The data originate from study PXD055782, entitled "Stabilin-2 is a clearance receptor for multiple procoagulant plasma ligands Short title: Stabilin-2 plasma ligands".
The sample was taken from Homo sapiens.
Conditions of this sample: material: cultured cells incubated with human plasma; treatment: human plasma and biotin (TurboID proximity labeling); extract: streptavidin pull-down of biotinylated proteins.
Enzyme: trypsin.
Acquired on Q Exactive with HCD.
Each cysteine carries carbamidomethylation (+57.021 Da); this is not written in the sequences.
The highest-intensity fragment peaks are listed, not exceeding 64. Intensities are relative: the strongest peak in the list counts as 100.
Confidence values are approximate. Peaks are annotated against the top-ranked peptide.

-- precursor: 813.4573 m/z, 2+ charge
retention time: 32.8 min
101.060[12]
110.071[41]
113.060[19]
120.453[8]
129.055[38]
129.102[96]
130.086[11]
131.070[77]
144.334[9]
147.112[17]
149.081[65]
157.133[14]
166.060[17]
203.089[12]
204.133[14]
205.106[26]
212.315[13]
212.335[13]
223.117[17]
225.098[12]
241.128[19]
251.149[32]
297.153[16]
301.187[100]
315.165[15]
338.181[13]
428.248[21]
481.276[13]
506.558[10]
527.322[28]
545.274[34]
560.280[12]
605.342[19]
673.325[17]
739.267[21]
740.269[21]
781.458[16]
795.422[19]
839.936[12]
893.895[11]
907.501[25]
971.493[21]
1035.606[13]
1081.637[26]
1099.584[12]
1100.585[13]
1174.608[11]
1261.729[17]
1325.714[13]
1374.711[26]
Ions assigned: {"y1": 147.112, "y2": 204.133, "y3": 301.187, "y5": 545.274, "y7": 673.325, "y10": 971.493, "y11": 1099.584, "b4": 428.248, "b5": 527.322, "b11": 1081.637, "b13": 1325.714, "y1-H2O": 129.102, "y1-NH3": 130.086, "y5-CH4SO": 481.276, "y10-CH4SO": 907.501, "a2": 157.133, "p-CH4SO^2+": 781.458, "y11 isotope": 1100.585}
Suggested sequence: ALKDVKGQIGAPM(ox)PGK (99%)
Formula: C71H124N20O21S | Error: +1.8 ppm | Matched intensity: 42% | Bonds covered: 8 of 15 | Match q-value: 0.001